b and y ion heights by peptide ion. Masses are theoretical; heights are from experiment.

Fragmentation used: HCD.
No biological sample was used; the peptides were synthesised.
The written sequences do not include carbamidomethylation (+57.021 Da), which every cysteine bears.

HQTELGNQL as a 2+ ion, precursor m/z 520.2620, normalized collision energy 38
- 132.102: 22 "y1"
- 248.611: 5 "b4^2"
- 260.160: 4 "y2"
- 266.125: 71 "b2"
- 367.172: 18 "b3"
- 454.715: 4 "b8^2"
- 496.215: 100 "b4"
- 609.299: 38 "b5"
- 666.321: 41 "b6"
- 780.363: 18 "b7"

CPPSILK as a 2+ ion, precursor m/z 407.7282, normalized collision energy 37
- 147.113: 75 "y1"
- 258.091: 10 "b2"
- 260.197: 70 "y2"
- 279.186: 12 "y5^2"
- 327.713: 21 "y6^2"
- 355.143: 14 "b3"
- 373.281: 15 "y3"
- 442.175: 16 "b4"
- 460.313: 32 "y4"
- 555.260: 5 "b5"
- 557.366: 100 "y5"
- 654.419: 33 "y6"

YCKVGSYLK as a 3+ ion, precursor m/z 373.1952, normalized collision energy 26
- 147.113: 30 "y1"
- 255.650: 2 "y4^2"
- 260.197: 20 "y2"
- 324.101: 9 "b2"
- 397.742: 17 "y7^2"
- 423.260: 13 "y3"
- 452.196: 1 "b3"
- 477.758: 100 "y8^2"
- 510.292: 10 "y4"
- 551.265: 2 "b4"
- 567.314: 50 "y5"
- 666.382: 57 "y6"
- 695.318: 14 "b6"
- 794.477: 4 "y7"
- 858.381: 2 "b7"

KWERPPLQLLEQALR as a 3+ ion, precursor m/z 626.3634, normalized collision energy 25
- 175.119: 6 "y1"
- 288.203: 2 "y2"
- 315.182: 3 "b2"
- 359.240: 2 "y3"
- 454.261: 3 "b7^2"
- 487.299: 6 "y4"
- 518.290: 10 "b8^2"
- 574.832: 13 "b9^2"
- 600.325: 4 "b4"
- 616.341: 12 "y5"
- 631.374: 12 "b10^2"
- 639.382: 5 "y11^2"
- 695.896: 5 "b11^2"
- 717.433: 3 "y12^2"
- 729.425: 9 "y6"
- 781.954: 31 "y13^2"
- 795.444: 2 "b13^2"
- 842.509: 6 "y7"
- 851.986: 2 "b14^2"
- 874.994: 100 "y14^2"
- 907.515: 2 "b7"
- 970.568: 1 "y8"

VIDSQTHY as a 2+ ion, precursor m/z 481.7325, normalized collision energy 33
- 182.081: 5 "y1"
- 213.160: 17 "b2"
- 319.140: 59 "y2"
- 328.187: 4 "b3"
- 420.188: 23 "y3"
- 548.246: 3 "y4"
- 635.278: 24 "y5"
- 750.305: 100 "y6"
- 863.389: 24 "y7"